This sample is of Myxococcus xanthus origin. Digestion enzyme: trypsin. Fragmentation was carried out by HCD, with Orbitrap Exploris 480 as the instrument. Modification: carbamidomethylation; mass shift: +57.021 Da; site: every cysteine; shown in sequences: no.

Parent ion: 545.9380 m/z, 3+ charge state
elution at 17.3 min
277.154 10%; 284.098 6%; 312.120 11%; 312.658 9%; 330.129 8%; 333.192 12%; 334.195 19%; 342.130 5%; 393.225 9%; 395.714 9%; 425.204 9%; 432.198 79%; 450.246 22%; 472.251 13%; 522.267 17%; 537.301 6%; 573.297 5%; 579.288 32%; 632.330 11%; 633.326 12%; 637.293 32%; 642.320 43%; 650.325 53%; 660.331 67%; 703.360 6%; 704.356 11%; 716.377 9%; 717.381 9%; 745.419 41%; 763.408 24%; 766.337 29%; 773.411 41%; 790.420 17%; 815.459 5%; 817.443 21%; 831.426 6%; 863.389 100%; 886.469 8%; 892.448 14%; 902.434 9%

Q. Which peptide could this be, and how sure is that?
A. RVTDTSIPEDEAFR
Confidence in the match: 99%
Competing matches: none found

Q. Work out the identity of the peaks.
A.
342.130  internal-PED
393.225  y3
432.198  y7^2
472.251  b4
522.267  y4
573.297  b5
637.293  y5
642.320  b6-H2O
660.331  b6
745.419  a7
766.337  y6
773.411  b7
863.389  y7
Likely co-fragmented peptide: EAELAEGFAR, 2+, precursor 546.77. Ions: b3 330.129, y4 450.246, y5 579.288, y6 650.325, y7 763.408, y8 892.448